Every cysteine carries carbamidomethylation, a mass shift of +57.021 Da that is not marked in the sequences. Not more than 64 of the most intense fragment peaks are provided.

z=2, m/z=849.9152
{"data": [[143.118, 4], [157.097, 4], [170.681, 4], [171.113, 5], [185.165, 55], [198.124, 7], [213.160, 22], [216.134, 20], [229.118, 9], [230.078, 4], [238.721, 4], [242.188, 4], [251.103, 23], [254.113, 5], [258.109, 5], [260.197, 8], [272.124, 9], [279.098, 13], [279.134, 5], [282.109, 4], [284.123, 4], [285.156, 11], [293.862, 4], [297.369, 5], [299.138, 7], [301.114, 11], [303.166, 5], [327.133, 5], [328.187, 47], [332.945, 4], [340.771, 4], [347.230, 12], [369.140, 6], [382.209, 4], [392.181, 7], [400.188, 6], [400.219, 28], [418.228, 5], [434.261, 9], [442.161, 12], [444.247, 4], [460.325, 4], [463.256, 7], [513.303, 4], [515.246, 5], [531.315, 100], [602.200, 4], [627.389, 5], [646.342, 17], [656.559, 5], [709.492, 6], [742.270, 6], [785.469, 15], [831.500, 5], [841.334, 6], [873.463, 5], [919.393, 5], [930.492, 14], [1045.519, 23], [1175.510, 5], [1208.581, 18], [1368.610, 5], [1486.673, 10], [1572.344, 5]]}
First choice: VIDYYDGGAVDPSSKL (prob. 99%)
PTMs: none; Chemical formula: C76H115N17O27; Error: +0.6 ppm; Intensity explained: 77%; Bond coverage: 11 of 15; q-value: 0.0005; Source protein: Probable holocytochrome-c-type synthase (cchl-1, P53703); Order taken from the database: V1-I2, G8-V10, K15-L16
Peaks accounted for: 143.118 -> internal AV-CO | 171.113 -> internal AV | 185.165 -> a(2) | 198.124 -> internal SK-H2O | 213.160 -> b(2) | 216.134 -> internal SK | 229.118 -> internal ID | 230.078 -> internal DGG | 242.188 -> y(2)-H2O | 251.103 -> internal DY-CO | 254.113 -> internal PSS-H2O | 260.197 -> y(2) | 272.124 -> internal PSS | 279.098 -> internal DY | 285.156 -> internal GGAV | 299.138 -> internal YY-CO | 301.114 -> internal DGGA | 303.166 -> internal SSK | 327.133 -> internal YY | 328.187 -> b(3) | 347.230 -> y(3) | 392.181 -> internal IDY | 400.219 -> internal PSSK | 434.261 -> y(4) | 442.161 -> internal DYY | 513.303 -> y(5)-H2O | 531.315 -> y(5) | 646.342 -> y(6) | 873.463 -> y(9) | 930.492 -> y(10) | 1045.519 -> y(11) | 1208.581 -> y(12) | 1486.673 -> y(14)

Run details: The sample under study is from Caenorhabditis elegans. Sample conditions: strain: syp-4::ha(ie29); gfp::cosa-1(meIs8); genotype: HA-tagged SYP-4, GFP-tagged COSA-1; material: meiotic nuclei from germline; time: young adult (48 hours after L1); medium: peptone-enriched nematode growth medium with E. coli OP50; treatment: bait: anti-HA antibody (SYP-4::HA); extract: anti-HA immunoprecipitation, in-gel digestion. Protease: chymotrypsin.